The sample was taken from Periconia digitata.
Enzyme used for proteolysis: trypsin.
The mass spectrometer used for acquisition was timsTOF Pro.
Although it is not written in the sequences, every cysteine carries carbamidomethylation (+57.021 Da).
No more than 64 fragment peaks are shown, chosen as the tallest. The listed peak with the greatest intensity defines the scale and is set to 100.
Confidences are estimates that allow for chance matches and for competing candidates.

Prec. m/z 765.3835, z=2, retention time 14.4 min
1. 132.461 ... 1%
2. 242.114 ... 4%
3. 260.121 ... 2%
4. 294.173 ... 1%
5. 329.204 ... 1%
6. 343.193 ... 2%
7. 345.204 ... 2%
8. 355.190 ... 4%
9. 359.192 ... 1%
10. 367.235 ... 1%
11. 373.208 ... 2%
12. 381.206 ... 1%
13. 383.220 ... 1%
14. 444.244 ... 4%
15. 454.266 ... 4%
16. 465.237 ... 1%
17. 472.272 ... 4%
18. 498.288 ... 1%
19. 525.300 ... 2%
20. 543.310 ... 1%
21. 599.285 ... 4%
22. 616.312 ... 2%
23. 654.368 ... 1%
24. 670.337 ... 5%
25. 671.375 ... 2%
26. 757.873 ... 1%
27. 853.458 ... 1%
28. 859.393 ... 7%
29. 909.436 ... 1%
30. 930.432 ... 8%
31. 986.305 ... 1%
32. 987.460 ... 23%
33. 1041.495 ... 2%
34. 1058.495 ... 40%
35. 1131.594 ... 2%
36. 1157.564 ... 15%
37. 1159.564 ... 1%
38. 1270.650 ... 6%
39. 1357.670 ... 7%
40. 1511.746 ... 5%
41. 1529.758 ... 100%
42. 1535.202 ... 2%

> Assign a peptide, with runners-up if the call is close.
#1 TASLVAGAQDQGHFK, 0.99

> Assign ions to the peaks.
* 242.114 = b3-18
* 260.121 = b3
* 355.190 = b4-18
* 373.208 = b4
* 454.266 = b5-18
* 472.272 = b5
* 525.300 = b6-18
* 543.310 = b6
* 599.285 = y5-17
* 616.312 = y5
* 670.337 = y13-18^2+
* 671.375 = b8
* 859.393 = y7
* 930.432 = y8
* 987.460 = y9
* 1041.495 = y10-17
* 1058.495 = y10
* 1157.564 = y11
* 1270.650 = y12
* 1357.670 = y13
* 1529.758 = precursor

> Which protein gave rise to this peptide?
Plasma membrane ATPase (PDIGIT_LOCUS4221, A0A9W4U9B9), residues 322 to 336.